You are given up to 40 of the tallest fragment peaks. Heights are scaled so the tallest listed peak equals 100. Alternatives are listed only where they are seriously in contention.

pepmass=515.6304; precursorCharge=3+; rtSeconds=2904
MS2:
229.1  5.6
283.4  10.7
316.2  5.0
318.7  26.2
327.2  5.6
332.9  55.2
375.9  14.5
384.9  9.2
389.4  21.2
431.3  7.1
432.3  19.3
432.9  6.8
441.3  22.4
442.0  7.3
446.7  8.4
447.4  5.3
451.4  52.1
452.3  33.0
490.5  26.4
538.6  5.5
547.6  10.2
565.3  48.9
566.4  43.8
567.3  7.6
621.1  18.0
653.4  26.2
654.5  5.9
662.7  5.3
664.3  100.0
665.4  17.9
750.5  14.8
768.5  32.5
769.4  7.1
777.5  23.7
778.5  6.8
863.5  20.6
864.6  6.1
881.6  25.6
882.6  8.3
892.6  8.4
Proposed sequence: [+304.2054]-M[+15.9949]LVLDSDK[+304.2054] - 99%
Elemental formula: C53[13C]14H117N15[15N]2O21S; Calculated monoisotopic mass: 1543.8741 Da; Mass error: -3.1 ppm; Explained intensity: 84%; Bonds covered: 7 of 7; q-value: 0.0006; Observed mass: 1543.869 Da
Fragment matches: 283.4 = b2++, 327.2 = y3++, 332.9 = b3++, 375.9 = y4-H2O++, 384.9 = y4++, 389.4 = b4++, 432.3 = y5-H2O++, 441.3 = y5++, 446.7 = b5++, 451.4 = y1, 490.5 = b6++, 547.6 = y7++, 565.3 = b2, 566.4 = y2, 567.3 = y2 13C, 653.4 = y3, 654.5 = y3 13C, 664.3 = b3, 665.4 = b3 13C, 750.5 = y4-H2O, 768.5 = y4, 769.4 = y4 13C, 777.5 = b4, 778.5 = b4 13C, 863.5 = y5-H2O, 864.6 = y5-H2O 13C, 881.6 = y5, 882.6 = y5 13C, 892.6 = b5

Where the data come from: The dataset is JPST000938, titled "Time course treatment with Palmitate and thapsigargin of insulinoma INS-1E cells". Source species: Rattus rattus. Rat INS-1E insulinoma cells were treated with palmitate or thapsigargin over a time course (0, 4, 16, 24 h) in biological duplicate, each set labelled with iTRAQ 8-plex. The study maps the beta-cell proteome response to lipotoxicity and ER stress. The digest was prepared with trypsin. Fragmentation: CID; instrument: LTQ Orbitrap Velos. Expect fragment mass errors of up to 0.5 m/z.